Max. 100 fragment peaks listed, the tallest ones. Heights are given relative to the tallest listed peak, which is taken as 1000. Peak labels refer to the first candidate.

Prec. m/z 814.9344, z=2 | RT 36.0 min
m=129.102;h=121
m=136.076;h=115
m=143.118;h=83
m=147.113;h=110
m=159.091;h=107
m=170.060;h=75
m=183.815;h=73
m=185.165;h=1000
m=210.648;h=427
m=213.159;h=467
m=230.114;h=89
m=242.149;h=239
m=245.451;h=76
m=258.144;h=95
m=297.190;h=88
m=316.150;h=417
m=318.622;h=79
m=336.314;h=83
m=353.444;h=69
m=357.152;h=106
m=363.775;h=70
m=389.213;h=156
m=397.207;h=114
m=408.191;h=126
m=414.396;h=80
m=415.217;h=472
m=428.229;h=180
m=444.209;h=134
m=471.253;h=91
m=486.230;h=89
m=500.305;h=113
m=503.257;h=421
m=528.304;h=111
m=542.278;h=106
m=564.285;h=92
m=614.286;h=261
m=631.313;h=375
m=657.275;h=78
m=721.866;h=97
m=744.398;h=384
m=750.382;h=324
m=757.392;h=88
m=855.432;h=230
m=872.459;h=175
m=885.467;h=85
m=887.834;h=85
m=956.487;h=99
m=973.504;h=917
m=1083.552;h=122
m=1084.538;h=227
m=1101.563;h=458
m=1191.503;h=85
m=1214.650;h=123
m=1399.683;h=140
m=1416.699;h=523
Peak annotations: 147.11 -> y1, 389.21 -> y3, 503.26 -> y4, 631.31 -> y5, 744.40 -> y6, 872.46 -> y7, 973.50 -> y8, 1101.56 -> y9, 1214.65 -> y10, 1416.70 -> y12, 213.16 -> b2, 415.22 -> b4, 528.30 -> b5, 885.47 -> b8, 129.10 -> y1-H2O, 258.14 -> y2-NH3, 486.23 -> y4-NH3, 614.29 -> y5-NH3, 855.43 -> y7-NH3, 956.49 -> y8-NH3, 1083.55 -> y9-H2O, 1084.54 -> y9-NH3, 542.28 -> y9-H2O++, 1399.68 -> y12-NH3, 397.21 -> b4-H2O, 185.17 -> a2, 500.31 -> a5, 230.11 -> internal QT, 242.15 -> internal LQ, 316.15 -> internal ISD, 357.15 -> internal QNN, 444.21 -> internal SDLQ, 471.25 -> internal LQTQ
Leading candidate: VISDLQTQIQNNQK
Probability correct: 99%
Molecular formula: C68H117N21O25
Monoisotopic mass: 1627.8529 Da
Matched intensity: 77%
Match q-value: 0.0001
Protein: Epidermal growth factor receptor substrate 15-like 1 isoform X1 (LOC116308367, A0A6P8J4M2)
Protein positions: 468-481
Stretches of unproven order: V1-I2, S3-D4, N12-Q13

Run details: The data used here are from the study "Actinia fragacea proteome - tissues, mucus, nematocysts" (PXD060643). This one is from Actinia fragacea. Sample conditions: material: nematocysts; extract: SDT buffer protein extract, trypsin digest. Enzyme: trypsin. Acquired on Q Exactive HF.